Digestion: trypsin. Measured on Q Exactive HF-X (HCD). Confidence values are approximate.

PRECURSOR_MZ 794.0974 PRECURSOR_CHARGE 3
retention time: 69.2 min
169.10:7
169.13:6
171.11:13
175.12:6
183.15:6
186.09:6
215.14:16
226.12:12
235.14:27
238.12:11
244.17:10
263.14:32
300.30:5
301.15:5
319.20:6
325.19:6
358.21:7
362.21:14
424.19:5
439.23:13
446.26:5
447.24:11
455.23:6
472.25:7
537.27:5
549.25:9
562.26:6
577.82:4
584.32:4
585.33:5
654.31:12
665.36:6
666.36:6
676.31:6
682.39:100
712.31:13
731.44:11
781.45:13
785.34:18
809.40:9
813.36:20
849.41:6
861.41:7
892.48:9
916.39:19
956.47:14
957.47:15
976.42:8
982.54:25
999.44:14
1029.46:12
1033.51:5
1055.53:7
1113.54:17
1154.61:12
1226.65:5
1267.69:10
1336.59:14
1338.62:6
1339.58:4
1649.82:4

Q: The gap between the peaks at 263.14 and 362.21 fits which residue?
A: Delta = 99.07; match: valine (V) (residue mass 99.07).

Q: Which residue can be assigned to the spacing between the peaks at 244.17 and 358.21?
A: A residue mass of 114.04, that of asparagine (N), matches the observed gap of 114.04.

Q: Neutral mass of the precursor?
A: In daltons, 2379.270, from (m/z − 1.00728) × 3.

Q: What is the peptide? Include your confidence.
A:
* VYVLKQPYYLMSNVPLNNPK, probability 0.99

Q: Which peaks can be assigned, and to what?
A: 226.12 [internal-QP] | 235.14 [a2] | 244.17 [y2] | 263.14 [b2] | 301.15 [internal-SNV] | 325.19 [internal-PLN] | 358.21 [y3] | 362.21 [b3] | 424.19 [internal-PYY] | 439.23 [internal-PLNN] | 455.23 [y4-NH3] | 472.25 [y4] | 537.27 [internal-PYYL] | 577.82 [b9²⁺] | 585.33 [y5] | 665.36 [y6-NH3] | 682.39 [y6] | 731.44 [b6] | 781.45 [y7] | 982.54 [y9] | 1154.61 [b9] | 1226.65 [y11] | 1267.69 [b10] | 1649.82 [y14]

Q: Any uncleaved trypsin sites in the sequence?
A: 1 in total, after K5.

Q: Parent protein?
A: High molecular weight rhoptry protein 2 (RhopH2, C0H571), residues 1169 to 1188.

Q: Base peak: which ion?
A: At m/z 682.39: y6, corresponding to the last 6 residues (PLNNPK), charge 1+.